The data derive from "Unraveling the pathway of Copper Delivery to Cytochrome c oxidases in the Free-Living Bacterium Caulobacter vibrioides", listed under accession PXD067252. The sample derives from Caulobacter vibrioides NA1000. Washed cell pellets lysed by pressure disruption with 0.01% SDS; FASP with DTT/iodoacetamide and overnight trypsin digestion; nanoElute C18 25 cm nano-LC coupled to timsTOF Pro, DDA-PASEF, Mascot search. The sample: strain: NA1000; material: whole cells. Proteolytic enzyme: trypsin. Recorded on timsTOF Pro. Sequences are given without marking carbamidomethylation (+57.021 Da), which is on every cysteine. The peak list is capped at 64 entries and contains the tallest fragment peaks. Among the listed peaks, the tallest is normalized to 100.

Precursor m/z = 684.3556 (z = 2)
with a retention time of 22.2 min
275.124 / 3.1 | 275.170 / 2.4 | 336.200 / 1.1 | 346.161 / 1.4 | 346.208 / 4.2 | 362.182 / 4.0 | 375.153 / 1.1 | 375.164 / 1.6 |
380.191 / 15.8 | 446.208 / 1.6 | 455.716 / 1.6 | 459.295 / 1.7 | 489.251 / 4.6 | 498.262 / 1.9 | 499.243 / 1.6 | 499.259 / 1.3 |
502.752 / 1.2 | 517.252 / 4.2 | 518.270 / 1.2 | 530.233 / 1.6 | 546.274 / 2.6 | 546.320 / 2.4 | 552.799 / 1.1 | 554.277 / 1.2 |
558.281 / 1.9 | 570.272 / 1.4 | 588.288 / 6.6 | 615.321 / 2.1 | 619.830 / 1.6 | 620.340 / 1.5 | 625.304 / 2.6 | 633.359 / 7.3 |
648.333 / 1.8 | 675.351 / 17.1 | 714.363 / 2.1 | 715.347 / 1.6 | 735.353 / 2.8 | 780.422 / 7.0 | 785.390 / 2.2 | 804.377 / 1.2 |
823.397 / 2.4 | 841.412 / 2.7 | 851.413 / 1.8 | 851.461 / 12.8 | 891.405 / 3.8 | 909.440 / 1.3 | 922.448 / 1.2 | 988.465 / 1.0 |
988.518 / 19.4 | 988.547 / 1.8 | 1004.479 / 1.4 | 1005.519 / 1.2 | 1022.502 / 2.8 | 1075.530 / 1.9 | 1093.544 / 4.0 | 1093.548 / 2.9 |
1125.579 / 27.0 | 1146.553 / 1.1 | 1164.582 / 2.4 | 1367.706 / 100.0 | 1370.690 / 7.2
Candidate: ELHHAFSSIAAGK
Conf.: 99%
Modifications: none
Precursor mass error: -2.0 ppm
Intensity explained: 82%
Bonds covered: 11 of 12
Observed mass: 1366.697 Da
Fragment matches:
275.124 / 3.1 (int(HH)) | 275.170 / 2.4 (y3) | 336.200 / 1.1 (?) | 346.161 / 1.4 (int(HHA)) | 346.208 / 4.2 (y4) | 362.182 / 4.0 (b3-H2O) | 375.153 / 1.1 (?) | 375.164 / 1.6 (?) |
380.191 / 15.8 (b3) | 446.208 / 1.6 (b8-H2O++) | 455.716 / 1.6 (?) | 459.295 / 1.7 (y5) | 489.251 / 4.6 (?) | 498.262 / 1.9 (?) | 499.243 / 1.6 (b4-H2O) | 499.259 / 1.3 (?) |
502.752 / 1.2 (b9-H2O++) | 517.252 / 4.2 (b4) | 518.270 / 1.2 (?) | 530.233 / 1.6 (?) | 546.274 / 2.6 (?) | 546.320 / 2.4 (y6) | 552.799 / 1.1 (?) | 554.277 / 1.2 (?) |
558.281 / 1.9 (?) | 570.272 / 1.4 (b5-H2O) | 588.288 / 6.6 (b5) | 615.321 / 2.1 (?) | 619.830 / 1.6 (y12++) | 620.340 / 1.5 (?) | 625.304 / 2.6 (?) | 633.359 / 7.3 (y7) |
648.333 / 1.8 (?) | 675.351 / 17.1 (p-H2O++) | 714.363 / 2.1 (?) | 715.347 / 1.6 (?) | 735.353 / 2.8 (b6) | 780.422 / 7.0 (y8) | 785.390 / 2.2 (?) | 804.377 / 1.2 (b7-H2O) |
823.397 / 2.4 (?) | 841.412 / 2.7 (?) | 851.413 / 1.8 (?) | 851.461 / 12.8 (y9) | 891.405 / 3.8 (b8-H2O) | 909.440 / 1.3 (?) | 922.448 / 1.2 (?) | 988.465 / 1.0 (?) |
988.518 / 19.4 (y10) | 988.547 / 1.8 (?) | 1004.479 / 1.4 (b9-H2O) | 1005.519 / 1.2 (?) | 1022.502 / 2.8 (b9) | 1075.530 / 1.9 (b10-H2O) | 1093.544 / 4.0 (b10) | 1093.548 / 2.9 (?) |
1125.579 / 27.0 (y11) | 1146.553 / 1.1 (b11-H2O) | 1164.582 / 2.4 (b11) | 1367.706 / 100.0 (p) | 1370.690 / 7.2 (?)